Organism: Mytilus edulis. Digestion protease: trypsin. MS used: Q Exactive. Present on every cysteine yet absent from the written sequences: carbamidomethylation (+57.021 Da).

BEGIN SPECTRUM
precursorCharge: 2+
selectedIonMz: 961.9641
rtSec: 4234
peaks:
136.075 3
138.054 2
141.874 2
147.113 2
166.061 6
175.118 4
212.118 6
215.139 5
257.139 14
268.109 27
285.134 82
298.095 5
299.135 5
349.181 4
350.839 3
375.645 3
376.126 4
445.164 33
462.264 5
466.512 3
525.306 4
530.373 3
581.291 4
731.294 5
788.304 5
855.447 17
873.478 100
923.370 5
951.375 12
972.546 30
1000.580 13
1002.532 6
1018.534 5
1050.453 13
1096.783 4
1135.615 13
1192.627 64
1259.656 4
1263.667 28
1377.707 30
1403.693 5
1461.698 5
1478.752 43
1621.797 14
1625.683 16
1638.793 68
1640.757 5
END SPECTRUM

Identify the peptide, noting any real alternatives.
FHCTNAGYVPSNILSSR
Certainty: 99%
Other contenders: none found

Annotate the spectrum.
imm(Y) at 136.075; y1 at 175.118; a2 at 257.139; b2 at 285.134; HC internal at 298.095; PSN internal at 299.135; y3 at 349.181; CTN internal at 376.126; b3 at 445.164; y4 at 462.264; b6 at 731.294; b7 at 788.304; y8 at 873.478; b8 at 951.375; y9 at 972.546; b9 at 1050.453; y10 at 1135.615; y11 at 1192.627; y12 at 1263.667; y13 at 1377.707; y14 at 1478.752; y15 at 1638.793